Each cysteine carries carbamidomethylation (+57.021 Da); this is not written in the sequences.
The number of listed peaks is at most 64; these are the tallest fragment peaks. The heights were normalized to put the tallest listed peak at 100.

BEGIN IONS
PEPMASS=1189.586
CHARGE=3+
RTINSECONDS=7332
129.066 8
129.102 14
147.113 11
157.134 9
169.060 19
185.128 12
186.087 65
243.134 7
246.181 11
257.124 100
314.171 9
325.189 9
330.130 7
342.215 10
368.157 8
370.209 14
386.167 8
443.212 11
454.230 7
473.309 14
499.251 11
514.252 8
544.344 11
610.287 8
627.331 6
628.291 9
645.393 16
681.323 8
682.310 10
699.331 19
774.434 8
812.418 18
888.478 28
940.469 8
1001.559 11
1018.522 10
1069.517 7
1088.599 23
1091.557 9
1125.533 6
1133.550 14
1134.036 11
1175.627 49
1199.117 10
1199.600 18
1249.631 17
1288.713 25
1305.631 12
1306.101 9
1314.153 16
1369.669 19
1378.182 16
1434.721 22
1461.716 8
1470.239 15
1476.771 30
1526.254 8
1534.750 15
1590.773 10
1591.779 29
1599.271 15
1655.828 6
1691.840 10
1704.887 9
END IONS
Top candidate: AQALEDALQETSQFSDKLDGMLSSLNETANLVK [probable]
Formula: C151H248N40O57S
Monoisotopic mass: 3565.7458 Da
Share of listed intensity explained: 60%
Bond coverage: 20 of 32
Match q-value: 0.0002
Fragment annotation: 129.102 [y1-H2O], 147.113 [y1], 157.134 [internal AL-CO], 185.128 [internal AL], 186.087 [internal AN], 243.134 [internal LE], 246.181 [y2], 314.171 [internal ALE], 473.309 [y4], 544.344 [y5], 610.287 [b6-H2O], 628.291 [b6], 645.393 [y6], 681.323 [b7-H2O], 682.310 [b7-NH3], 699.331 [b7], 774.434 [y7], 812.418 [b8], 888.478 [y8], 940.469 [b9], 1001.559 [y9], 1069.517 [b10], 1088.599 [y10], 1091.557 [y20(2+)], 1175.627 [y11], 1199.117 [y22(2+)], 1249.631 [y23(2+)], 1288.713 [y12], 1305.631 [y24-NH3(2+)], 1314.153 [y24(2+)], 1369.669 [y25-NH3(2+)], 1378.182 [y25(2+)], 1434.721 [y26(2+)], 1470.239 [y27(2+)], 1476.771 [y14], 1704.887 [y16]

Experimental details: The protease here was trypsin. The data come from Q Exactive HF.